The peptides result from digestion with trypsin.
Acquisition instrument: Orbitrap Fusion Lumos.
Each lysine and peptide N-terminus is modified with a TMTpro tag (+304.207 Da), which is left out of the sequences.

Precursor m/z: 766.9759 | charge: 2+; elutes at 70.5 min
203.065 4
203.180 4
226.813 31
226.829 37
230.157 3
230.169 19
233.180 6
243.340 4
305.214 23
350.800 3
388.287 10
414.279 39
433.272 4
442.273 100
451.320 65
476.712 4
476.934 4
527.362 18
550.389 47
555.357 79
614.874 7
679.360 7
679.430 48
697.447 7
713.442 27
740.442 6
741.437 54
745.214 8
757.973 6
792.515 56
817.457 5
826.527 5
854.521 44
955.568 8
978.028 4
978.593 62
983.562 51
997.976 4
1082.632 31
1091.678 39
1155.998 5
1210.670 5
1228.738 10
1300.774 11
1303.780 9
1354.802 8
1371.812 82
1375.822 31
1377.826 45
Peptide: HLWLEVK (confidence 0.99)
Modifications: only the fixed ones; Elemental formula: C61[13C]14H119N13[15N]4O16; Monoisotopic mass: 1531.9372 Da; Error: +0.0 ppm; Share of listed intensity explained: 67%
Peak assignments:
* 305.214 = whole tag
* 414.279 = a1
* 442.273 = b1
* 451.320 = y1
* 527.362 = a2
* 550.389 = y2
* 555.357 = b2
* 679.430 = y3
* 713.442 = a3
* 741.437 = b3
* 757.973 = prec-H2O(2+)
* 792.515 = y4
* 826.527 = a4
* 854.521 = b4
* 955.568 = a5
* 978.593 = y5
* 983.562 = b5
* 1082.632 = b6
* 1091.678 = y6